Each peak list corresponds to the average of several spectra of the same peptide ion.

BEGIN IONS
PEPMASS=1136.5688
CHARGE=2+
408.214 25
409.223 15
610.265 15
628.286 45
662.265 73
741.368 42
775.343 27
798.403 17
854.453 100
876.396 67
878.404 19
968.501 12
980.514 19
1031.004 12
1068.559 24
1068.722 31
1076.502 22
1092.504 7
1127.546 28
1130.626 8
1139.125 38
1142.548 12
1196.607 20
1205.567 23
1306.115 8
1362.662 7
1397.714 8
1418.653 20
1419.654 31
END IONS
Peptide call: NPTLSDLIGGVETVTLGDDEAR (secure)
Calculated mass: 2271.1230 Da
Matched intensity: 75%
Residues whose order the peaks leave open: N1-P2, T3-D6, T13-V14, G17-R22
Labelled peaks: 662.27 y6, 775.34 y7, 876.40 y8, 1076.50 y10, 1205.57 y11, 1418.65 y14, 1031.00 y20²⁺, 628.29 b6, 741.37 b7, 854.45 b8, 968.50 b10, 1196.61 b12, 408.21 b4-H2O, 610.27 b6-H2O, 1127.55 precursor-H2O²⁺, 409.22 b4-H2O 13C, 1419.65 y14 13C

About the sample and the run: In terms of species, the sample is from Zea mays. Fragmented by CID.